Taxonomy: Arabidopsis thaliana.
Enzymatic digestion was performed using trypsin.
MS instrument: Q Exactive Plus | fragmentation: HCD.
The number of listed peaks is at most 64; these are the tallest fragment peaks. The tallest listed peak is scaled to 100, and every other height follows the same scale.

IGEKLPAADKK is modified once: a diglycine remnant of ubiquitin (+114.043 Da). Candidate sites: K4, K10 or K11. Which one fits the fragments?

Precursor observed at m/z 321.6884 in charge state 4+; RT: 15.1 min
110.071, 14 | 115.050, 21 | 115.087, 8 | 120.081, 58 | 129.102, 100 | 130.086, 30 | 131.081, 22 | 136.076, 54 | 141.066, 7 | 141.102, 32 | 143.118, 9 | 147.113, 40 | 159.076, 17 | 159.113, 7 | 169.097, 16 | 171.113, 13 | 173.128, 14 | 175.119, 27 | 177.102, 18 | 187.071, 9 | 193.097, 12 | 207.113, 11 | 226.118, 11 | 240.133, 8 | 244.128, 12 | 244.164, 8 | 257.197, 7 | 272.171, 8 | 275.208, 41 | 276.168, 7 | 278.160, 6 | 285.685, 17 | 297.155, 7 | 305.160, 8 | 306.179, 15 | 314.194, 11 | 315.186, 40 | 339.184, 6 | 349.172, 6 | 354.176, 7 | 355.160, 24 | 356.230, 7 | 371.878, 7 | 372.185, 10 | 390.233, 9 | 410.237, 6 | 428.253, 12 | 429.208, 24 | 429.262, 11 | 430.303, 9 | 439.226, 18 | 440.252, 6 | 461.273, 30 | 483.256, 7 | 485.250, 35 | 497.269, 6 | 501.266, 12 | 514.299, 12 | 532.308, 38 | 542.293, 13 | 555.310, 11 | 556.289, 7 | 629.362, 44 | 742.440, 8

Evidence: y2 at 275.208, y6++ at 315.186 and y6 at 629.362. Fits K4. Does not fit K10. Ion evidence (y1 at 147.113, y2 at 275.208 and y6 at 629.362) fits K4, not K11. Assigned site K4: IGEK(+114.04)LPAADKK.

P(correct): 99%
Peak identities: 129.102 y1-H2O | 130.086 y1-NH3 | 143.118 a2 | 147.113 y1 | 171.113 b2 | 240.133 PAA internal | 257.197 y2-H2O | 275.208 y2 | 306.179 y6-H2O++ | 315.186 y6++ | 355.160 PAAD internal | 371.878 y9+++ | 390.233 y3 | 429.208 GEK(+114.04) internal | 461.273 y4 | 483.256 PAADK internal | 514.299 y5-H2O | 532.308 y5 | 542.293 b4 | 629.362 y6 | 742.440 y7